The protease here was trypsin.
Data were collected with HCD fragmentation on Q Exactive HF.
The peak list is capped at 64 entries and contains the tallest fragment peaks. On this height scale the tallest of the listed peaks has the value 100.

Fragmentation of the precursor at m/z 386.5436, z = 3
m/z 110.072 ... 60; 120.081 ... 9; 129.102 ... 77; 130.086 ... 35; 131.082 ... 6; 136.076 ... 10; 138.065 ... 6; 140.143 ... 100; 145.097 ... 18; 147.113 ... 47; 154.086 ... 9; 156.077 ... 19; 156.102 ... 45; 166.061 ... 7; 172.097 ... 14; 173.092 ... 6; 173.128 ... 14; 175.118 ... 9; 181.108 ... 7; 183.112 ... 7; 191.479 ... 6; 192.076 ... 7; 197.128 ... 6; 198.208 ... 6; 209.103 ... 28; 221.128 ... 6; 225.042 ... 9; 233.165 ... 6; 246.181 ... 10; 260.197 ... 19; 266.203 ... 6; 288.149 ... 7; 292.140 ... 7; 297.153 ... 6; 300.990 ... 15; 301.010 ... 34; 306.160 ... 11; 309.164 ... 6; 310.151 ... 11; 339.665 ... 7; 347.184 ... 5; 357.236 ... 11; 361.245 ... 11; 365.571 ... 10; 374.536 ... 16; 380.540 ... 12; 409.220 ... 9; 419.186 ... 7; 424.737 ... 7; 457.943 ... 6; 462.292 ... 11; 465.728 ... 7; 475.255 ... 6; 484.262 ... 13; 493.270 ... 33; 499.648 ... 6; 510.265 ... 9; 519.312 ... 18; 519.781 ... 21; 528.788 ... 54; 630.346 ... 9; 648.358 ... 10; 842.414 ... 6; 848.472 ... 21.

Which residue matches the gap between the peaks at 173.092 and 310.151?
The gap comes to 137.059. The residue that fits is histidine (H), residue mass 137.059.

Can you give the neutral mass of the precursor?
1156.609 Da, found by subtracting 1.00728 from the m/z and multiplying the difference by 3.

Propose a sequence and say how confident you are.
TAHK(lac)EGTTLK
Confidence: highly likely, 90%

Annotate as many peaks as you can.
y1 at 147.113 | y2 at 260.197 | y3 at 361.245 | y4 at 462.292 | y5 at 519.312 | y6 at 648.358 | y7 at 848.472 | y7²⁺ at 424.737 | y8²⁺ at 493.270 | y9²⁺ at 528.788 | b2 at 173.092 | b3 at 310.151 | b4 at 510.265 | y1-H2O at 129.102 | y1-NH3 at 130.086 | y6-H2O at 630.346 | y8-H2O²⁺ at 484.262 | y9-H2O²⁺ at 519.781 | b3-H2O at 292.140 | b6-H2O²⁺ at 339.665 | a2 at 145.097 | p-H2O³⁺ at 380.540 | int. AH-CO at 181.108 | int. AH at 209.103 | int. AHK(lac) at 409.220 | imm H at 110.072

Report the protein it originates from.
fumarate hydratase (LOC113211942, A0A6J1T3T7, Frankliniella occidentalis), residues 468 to 477.

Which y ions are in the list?
y1, y2, y3, y4, y5, y6, y7, y8 and y9.

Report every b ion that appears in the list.
b2, b3 and b4.